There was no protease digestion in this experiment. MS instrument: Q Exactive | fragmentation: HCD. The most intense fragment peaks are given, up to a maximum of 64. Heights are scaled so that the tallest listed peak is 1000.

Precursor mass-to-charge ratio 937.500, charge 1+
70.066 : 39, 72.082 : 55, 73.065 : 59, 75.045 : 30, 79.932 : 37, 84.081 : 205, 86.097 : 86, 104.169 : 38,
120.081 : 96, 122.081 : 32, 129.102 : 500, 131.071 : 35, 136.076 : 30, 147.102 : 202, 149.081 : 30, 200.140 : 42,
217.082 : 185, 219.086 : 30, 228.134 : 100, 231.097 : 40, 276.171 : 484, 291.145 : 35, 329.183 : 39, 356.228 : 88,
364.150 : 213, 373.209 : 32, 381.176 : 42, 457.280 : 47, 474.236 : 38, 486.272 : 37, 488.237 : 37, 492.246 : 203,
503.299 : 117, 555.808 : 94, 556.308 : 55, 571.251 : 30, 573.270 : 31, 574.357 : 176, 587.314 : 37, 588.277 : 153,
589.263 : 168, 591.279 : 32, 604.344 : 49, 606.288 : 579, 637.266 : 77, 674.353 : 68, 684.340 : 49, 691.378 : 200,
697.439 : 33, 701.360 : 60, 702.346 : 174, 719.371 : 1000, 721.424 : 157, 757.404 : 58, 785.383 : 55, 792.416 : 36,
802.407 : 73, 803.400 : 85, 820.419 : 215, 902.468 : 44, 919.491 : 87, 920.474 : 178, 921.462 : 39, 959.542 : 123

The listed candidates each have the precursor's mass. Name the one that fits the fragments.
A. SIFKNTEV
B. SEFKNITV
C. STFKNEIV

Best fit: B

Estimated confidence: almost certain, 99%
Fragment assignments: y5 (574.357), y6 (721.424), b2 (217.082), b3 (364.150), b4 (492.246), b5 (606.288), b6 (719.371), b7 (820.419), b4-H2O (474.236), b5-H2O (588.277), b5-NH3 (589.263), b6-H2O (701.360), b6-NH3 (702.346), b7-H2O (802.407), b7-NH3 (803.400), a6 (691.378), parent-H2O (919.491), parent-NH3 (920.474), int. NI-CO (200.140), int. NI (228.134), int. FK (276.171), int. NIT (329.183), int. KNI (356.228), int. KNIT (457.280), int. FKNI (503.299), V immonium (72.082), K-NH3 immonium (84.081), L/I immonium (86.097), F immonium (120.081)